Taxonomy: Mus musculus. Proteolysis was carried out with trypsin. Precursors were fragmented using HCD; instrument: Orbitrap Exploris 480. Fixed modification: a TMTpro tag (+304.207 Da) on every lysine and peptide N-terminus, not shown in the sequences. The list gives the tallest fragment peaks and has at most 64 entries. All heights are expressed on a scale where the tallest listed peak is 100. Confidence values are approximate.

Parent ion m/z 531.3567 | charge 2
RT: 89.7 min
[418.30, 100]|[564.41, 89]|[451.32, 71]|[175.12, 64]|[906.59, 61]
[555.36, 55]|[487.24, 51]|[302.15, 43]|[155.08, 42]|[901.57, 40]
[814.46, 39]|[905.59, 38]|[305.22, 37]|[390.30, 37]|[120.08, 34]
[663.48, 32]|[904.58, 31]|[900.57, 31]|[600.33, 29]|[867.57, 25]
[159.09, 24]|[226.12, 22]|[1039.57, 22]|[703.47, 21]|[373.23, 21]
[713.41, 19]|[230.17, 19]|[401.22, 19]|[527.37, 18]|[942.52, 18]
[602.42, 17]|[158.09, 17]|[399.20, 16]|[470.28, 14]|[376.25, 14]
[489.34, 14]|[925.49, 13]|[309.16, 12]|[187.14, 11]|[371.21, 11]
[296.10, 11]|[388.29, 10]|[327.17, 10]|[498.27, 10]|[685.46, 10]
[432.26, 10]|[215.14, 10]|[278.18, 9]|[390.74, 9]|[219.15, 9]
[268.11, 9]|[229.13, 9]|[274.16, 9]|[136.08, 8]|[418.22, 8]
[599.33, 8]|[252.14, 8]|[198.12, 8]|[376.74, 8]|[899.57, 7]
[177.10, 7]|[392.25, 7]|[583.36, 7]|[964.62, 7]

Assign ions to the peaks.
175.12 is y1, 376.25 is b1, 489.34 is b2, 602.42 is b3, 703.47 is b4, 158.09 is y1-NH3, 229.13 is y2-NH3, 555.36 is y5-H2O, 278.18 is y5-H2O(2+), 685.46 is b4-H2O, 305.22 is cleaved tag

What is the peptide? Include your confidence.
ALLTLAR (confidence 95%)

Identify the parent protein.
F-box only protein 27 (Fbxo27, Q6DIA9), residues 78 to 84.

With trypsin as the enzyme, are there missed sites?
No missed cleavages.

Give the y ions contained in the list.
y1.